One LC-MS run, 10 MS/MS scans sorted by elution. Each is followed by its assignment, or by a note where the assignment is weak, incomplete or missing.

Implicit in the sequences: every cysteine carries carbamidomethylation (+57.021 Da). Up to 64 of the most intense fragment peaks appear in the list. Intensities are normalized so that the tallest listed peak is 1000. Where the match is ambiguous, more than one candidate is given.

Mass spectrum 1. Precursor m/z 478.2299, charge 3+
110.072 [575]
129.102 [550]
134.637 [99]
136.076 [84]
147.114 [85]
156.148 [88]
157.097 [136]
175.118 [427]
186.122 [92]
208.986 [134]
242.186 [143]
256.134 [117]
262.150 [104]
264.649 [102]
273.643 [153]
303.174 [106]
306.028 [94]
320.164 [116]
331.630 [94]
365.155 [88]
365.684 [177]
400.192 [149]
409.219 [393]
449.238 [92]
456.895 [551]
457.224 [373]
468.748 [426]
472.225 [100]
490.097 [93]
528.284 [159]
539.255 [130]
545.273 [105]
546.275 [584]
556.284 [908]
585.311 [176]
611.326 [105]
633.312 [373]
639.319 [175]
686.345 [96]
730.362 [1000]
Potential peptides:
* QRN[+0.9840]GVM[+15.9949]PSHFSR (almost certain)
Molecular formula: C59H93N21O19S
Monoisotopic mass: 1431.6677 Da
Mass error: +0.1 ppm
Source protein: Small ribosomal subunit protein eS19 (RPS19, P39019)
Position in protein: 83-94
Organism: Homo sapiens
What each peak is: y1 +R 175.118, y2 +S 262.150, y3 +F 409.219, y4 +H 546.275, y4²⁺ 273.643, y5 +S 633.312, y6 +P 730.362, y6²⁺ 365.684, b3 +QRN[+0.9840] 400.192, b5 +GV 556.284, b5-NH3 539.255, b6-CH4SO 639.319, p-CH4SO³⁺ 456.895, p-H2O³⁺ 472.225, int GV-CO 129.102, int GV 157.097, imm(H) 110.072

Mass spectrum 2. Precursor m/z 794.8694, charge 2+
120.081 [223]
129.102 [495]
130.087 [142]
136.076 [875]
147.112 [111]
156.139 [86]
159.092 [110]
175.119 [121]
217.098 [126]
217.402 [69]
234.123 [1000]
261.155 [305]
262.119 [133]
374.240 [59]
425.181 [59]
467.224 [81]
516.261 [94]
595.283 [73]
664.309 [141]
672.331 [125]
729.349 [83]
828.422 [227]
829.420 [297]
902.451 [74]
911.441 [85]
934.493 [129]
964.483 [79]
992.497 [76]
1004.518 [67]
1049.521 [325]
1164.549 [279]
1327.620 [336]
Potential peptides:
* NFYDS[+27.9949]PEKIYER (highly likely)
Molecular formula: C72H101N17O24
Monoisotopic mass: 1587.7205 Da
Mass error: +2.3 ppm
Source protein: NADH dehydrogenase [ubiquinone] 1 beta subcomplex subunit 5, mitochondrial (NDUFB5, O43674)
Position in protein: 124-135
Organism: Homo sapiens
What each peak is: y1 +R 175.119, y3 +YE 467.224, y7 934.493, y8 +S[+27.9949] 1049.521, y9 +D 1164.549, y10 +Y 1327.620, y10²⁺ 664.309, b2 +NF 262.119, b3 +Y 425.181, y8-H2O²⁺ 516.261, a2 234.123, imm(F) 120.081, imm(Y) 136.076

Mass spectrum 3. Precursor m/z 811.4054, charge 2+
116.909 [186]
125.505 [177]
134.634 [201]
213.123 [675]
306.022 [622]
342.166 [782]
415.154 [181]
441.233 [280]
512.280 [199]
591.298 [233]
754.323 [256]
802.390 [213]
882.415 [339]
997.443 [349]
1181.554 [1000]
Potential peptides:
* [+42.0106]-VAEVALDKGCSQFR (highly likely)
Molecular formula: C69H112N20O23S
Monoisotopic mass: 1620.7930 Da
Mass error: +2.0 ppm
Source protein: Thialysine N-epsilon-acetyltransferase (SAT2, Q96F10)
Position in protein: 113-126
Organism: Homo sapiens
What each peak is: y6 754.323, y7 +K 882.415, y8 +D 997.443, y10 +AL 1181.554, y10²⁺ 591.298, b2 +[+42.0106]-VA 213.123, b3 +E 342.166, b4 +V 441.233, b5 +A 512.280, p-H2O²⁺ 802.390

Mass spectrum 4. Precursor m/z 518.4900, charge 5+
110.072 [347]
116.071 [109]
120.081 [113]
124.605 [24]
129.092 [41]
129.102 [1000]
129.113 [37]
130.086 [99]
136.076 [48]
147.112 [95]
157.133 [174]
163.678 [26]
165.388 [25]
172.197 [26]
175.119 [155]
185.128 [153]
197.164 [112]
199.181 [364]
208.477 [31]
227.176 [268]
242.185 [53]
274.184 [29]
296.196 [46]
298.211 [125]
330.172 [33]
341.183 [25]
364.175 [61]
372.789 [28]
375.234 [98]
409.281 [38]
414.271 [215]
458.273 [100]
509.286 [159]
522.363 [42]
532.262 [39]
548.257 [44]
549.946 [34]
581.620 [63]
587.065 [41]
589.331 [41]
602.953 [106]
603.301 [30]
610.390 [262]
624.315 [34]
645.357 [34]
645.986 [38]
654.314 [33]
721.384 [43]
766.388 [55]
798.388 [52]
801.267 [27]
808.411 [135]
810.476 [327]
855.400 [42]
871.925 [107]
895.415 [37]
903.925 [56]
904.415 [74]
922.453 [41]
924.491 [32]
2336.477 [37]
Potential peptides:
* KIALLLKPDKEIEHQGNHM[+15.9949]TVR picked at isotope +2 (highly likely)
Molecular formula: C113H192N34O33S
Monoisotopic mass: 2585.4112 Da
Source protein: Retinol-binding protein 5 (RBP5, P82980)
Position in protein: 32-53
Organism: Homo sapiens
What each peak is: y1 +R 175.119, y2 +V 274.184, y3 +T 375.234, y5²⁺ +HM[+15.9949] 330.172, y9²⁺ 548.257, y13³⁺ 532.262, y14²⁺ +D 855.400, y15²⁺ +P 903.925, y15³⁺ 602.953, b2 +KI 242.185, y4-CH4SO 458.273, y7-CH4SO 766.388, y15-CH4SO²⁺ 871.925, y15-NH3²⁺ 895.415, b3-NH3 296.196, b4-NH3 409.281, b5-NH3 522.363, imm(H) 110.072, imm(R) 129.113

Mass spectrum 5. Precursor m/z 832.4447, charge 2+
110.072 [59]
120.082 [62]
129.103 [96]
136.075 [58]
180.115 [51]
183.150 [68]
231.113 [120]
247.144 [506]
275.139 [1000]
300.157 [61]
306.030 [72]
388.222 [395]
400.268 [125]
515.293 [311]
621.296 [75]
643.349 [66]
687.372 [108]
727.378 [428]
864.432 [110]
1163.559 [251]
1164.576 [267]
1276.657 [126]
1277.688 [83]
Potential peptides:
* [+26.0157]-TFIIGELHPDDRPK (highly likely)
Monoisotopic mass: 1662.8730 Da
Mass error: +1.1 ppm
Source protein: Cytochrome b5 (CYB5A, P00167)
Position in protein: 78-91
Organism: Homo sapiens
What each peak is: y3 +RPK 400.268, y4 +D 515.293, y6 +PD 727.378, y7 +H 864.432, y11 1276.657, b2 +[+26.0157]-TF 275.139, b3 +I 388.222, b6 +IGE 687.372, y1-H2O 129.103, a2 247.144, int IGE 300.157, imm(H) 110.072, imm(F) 120.082

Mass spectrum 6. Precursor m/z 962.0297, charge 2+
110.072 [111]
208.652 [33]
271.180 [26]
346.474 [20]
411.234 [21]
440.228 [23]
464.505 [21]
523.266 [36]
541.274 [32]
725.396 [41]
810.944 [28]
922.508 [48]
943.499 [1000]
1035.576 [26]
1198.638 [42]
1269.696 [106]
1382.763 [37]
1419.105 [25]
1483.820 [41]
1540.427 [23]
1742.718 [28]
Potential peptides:
* [+26.0157]-IYHTIAYLTPLPQPNR (about even)
What each peak is: y8 922.508, y11 +AYL 1269.696, y12 +I 1382.763, y13 +T 1483.820, y14²⁺ +H 810.944, b3 +[+26.0157]-IYH 440.228, b4 +T 541.274, b6 +IA 725.396, b4-H2O 523.266, imm(H) 110.072

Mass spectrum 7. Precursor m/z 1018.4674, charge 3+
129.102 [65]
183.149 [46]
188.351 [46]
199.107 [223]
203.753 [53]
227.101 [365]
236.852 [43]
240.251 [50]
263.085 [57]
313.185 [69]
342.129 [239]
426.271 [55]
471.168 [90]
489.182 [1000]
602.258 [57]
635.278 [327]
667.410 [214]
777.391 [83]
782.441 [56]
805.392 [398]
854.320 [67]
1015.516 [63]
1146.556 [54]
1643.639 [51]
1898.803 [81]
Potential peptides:
* YREAN[+0.9840]GLPIMESNCFDPSKIQLPEDE (highly likely)
Molecular formula: C131H201N33O47S2
Monoisotopic mass: 3052.3794 Da
Mass error: +0.3 ppm
Source protein: NADH dehydrogenase [ubiquinone] 1 beta subcomplex subunit 11, mitochondrial (NDUFB11, Q9NX14)
Position in protein: 128-153
Organism: Homo sapiens
What each peak is: y2 +DE 263.085, y4 +PE 489.182, y5 +L 602.258, b5 635.278, b7 +GL 805.392, b9 +PI 1015.516, b10 +M 1146.556, b16 1898.803, y4-H2O 471.168, a7 777.391, int PE-CO 199.107, int PE 227.101, int PSK 313.185, int PED 342.129, int PSKI 426.271, int PSKIQL 667.410

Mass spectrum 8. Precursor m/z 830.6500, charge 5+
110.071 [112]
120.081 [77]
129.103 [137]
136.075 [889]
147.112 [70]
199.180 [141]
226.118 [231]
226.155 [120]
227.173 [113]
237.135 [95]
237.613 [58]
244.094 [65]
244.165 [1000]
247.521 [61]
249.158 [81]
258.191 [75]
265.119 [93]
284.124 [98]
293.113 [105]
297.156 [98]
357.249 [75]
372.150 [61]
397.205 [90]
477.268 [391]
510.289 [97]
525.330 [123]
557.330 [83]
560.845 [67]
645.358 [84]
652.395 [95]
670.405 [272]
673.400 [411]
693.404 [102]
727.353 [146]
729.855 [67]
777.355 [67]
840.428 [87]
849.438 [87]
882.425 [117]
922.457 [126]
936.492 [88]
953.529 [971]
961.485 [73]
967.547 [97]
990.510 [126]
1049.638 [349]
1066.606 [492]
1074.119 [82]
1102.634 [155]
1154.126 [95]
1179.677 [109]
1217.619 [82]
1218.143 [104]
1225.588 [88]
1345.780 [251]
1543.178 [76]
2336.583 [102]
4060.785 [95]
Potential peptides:
* ILDKSLPADILYEDQQ[+0.9840]CLVFRDVAPQAPVHFLVIPK (less likely)
* ILDKSLPADILYEDQQCLVFRDVAPQAPVHFLVIPK picked at isotope +1 (less likely)
* ILDKSLPADILYEDQ[+0.9840]QCLVFRDVAPQAPVHFLVIPK (less likely)
What each peak is (best match): y1 +K 147.112, y2 +P 244.165, y3 +I 357.249, y9 1049.638, y9²⁺ 525.330, y10²⁺ +A 560.845, y12 +PQ 1345.780, y12²⁺ 673.400, y17²⁺ 967.547, y17³⁺ 645.358, y21²⁺ 1218.143, y24³⁺ +EDQ 936.492, b2 +IL 227.173, b5 +DKS 557.330, b6 +L 670.405, b9 +PAD 953.529, b9²⁺ 477.268, b10 +I 1066.606, b11 +L 1179.677, b16²⁺ 922.457, b21³⁺ 840.428, y1-H2O 129.103, y2-H2O 226.155, b6-H2O 652.395, b15-NH3²⁺ 849.438, a2 199.180, int PQ 226.118, int VH 237.135, int YE-CO 265.119, int PAD 284.124, int YE 293.113, int APQ 297.156, int LPAD 397.205, int PADIL 510.289, int PVHFLV 693.404, imm(H) 110.071, imm(F) 120.081, imm(Y) 136.075

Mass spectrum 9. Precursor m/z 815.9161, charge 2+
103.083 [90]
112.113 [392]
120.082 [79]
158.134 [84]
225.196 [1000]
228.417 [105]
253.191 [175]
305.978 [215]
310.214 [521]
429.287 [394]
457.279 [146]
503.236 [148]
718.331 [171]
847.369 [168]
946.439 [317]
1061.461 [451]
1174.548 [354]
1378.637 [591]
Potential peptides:
* [+26.0157]-LLGFLDVENTPCAR (more likely than not)
What each peak is: y4 503.236, y6 +NT 718.331, y7 +E 847.369, y8 +V 946.439, y9 +D 1061.461, y10 +L 1174.548, y12 +GF 1378.637, b2 +[+26.0157]-LL 253.191, b3 +G 310.214, b4 +F 457.279, a1 112.113, a2 225.196, a4 429.287, imm(F) 120.082

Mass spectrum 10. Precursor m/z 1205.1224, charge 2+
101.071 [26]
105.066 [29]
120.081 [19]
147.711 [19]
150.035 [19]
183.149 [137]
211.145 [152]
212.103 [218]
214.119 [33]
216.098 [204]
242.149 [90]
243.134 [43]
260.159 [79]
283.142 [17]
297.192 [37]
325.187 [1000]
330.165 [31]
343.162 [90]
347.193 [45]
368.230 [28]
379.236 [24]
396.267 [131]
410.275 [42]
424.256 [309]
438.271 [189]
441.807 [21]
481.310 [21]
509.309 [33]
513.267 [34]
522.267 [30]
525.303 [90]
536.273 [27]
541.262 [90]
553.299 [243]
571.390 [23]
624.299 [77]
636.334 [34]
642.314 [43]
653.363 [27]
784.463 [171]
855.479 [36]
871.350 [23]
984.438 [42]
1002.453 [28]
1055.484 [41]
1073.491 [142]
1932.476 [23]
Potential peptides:
* [+26.0157]-ALNVEPDGTGLTCSLAPNIISQL (about even)
What each peak is: y2 +QL 260.159, y3 +S 347.193, y7 784.463, b2 +[+26.0157]-AL 211.145, b3 +N 325.187, b4 +V 424.256, b5 +E 553.299, y2-H2O 242.149, y2-NH3 243.134, y3-NH3 330.165, b5-NH3 536.273, a2 183.149, a3 297.192, a5 525.303, int PN 212.103, int NV 214.119, int SQ 216.098, int APN 283.142, int NVE 343.162, int PNII 438.271, int PDGTGL 541.262, int PNIISQ 653.363, imm(Q) 101.071

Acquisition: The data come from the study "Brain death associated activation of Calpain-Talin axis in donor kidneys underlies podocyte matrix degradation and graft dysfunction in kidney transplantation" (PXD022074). The biological material was derived from Homo sapiens. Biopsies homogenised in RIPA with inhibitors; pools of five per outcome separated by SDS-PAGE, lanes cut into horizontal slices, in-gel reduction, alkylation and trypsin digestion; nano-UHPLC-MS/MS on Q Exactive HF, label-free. Experimental condition: run type: fraction series; material: kidney cortex biopsy, pooled; fraction: gel slice 22. Protease used: trypsin. Measurements were performed with Q Exactive HF as the instrument.